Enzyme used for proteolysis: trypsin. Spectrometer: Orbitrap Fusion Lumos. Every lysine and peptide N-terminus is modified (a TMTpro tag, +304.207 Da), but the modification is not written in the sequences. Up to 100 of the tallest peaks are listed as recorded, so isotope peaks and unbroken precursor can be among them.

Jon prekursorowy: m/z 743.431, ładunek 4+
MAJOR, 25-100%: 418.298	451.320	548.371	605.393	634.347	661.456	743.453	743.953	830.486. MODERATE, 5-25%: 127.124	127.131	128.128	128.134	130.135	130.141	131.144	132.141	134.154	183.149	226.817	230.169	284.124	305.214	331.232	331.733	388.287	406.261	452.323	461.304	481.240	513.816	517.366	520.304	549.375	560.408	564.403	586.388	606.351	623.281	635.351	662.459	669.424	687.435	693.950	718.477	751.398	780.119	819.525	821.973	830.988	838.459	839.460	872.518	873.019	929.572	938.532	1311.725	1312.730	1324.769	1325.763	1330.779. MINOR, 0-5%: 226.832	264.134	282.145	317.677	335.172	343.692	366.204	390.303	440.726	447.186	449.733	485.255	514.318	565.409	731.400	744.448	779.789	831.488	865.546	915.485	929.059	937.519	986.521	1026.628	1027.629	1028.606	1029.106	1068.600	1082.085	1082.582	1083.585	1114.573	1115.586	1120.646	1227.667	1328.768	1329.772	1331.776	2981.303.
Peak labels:
y1: 451.320
y2: 564.403
y3: 661.456
y3++: 331.232
y5: 865.546
y6: 1028.606
y9: 1311.725
y10++: 872.518
y11++: 929.059
y15++: 1120.646
y16+++: 779.789
b1: 406.261
b2: 520.304
b3: 634.347
b4: 731.400
b6: 915.485
b7: 986.521
b8: 1114.573
b9: 1227.667
b10++: 830.486
b15++: 1082.085
b10-NH3++: 821.973
a3: 606.351
internal PPS-H2O: 264.134
internal PPS: 282.145
internal PGE: 284.124
internal PGEY: 447.186
internal PPSAQ: 481.240
internal PSAQIK: 929.572
cleaved tag: 305.214
reporter ion: 127.124
reporter ion: 127.131
reporter ion: 128.128
reporter ion: 128.134
reporter ion: 130.135
reporter ion: 130.141
reporter ion: 131.144
reporter ion: 132.141
reporter ion: 134.154
y3++ isotope: 331.733
y1 isotope: 452.323
y2 isotope: 565.409
b3 isotope: 635.351
y3 isotope: 662.459
y16+++ isotope: 780.119
b10++ isotope: 830.988
b10++ 2nd isotope: 831.488
y10++ isotope: 873.019
b15++ isotope: 1082.582
y9 isotope: 1312.730
Ranked matches:
1) TNNPPSAQIKPGEYGFPLK	good, 90%
PTMs: only the fixed ones
Elemental formula: C118[13C]21H219N27[15N]6O37
Intensity explained: 51%
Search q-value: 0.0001
Neutral mass: 2969.695 Da
Order not shown by the fragments: P5-S6, P11-E13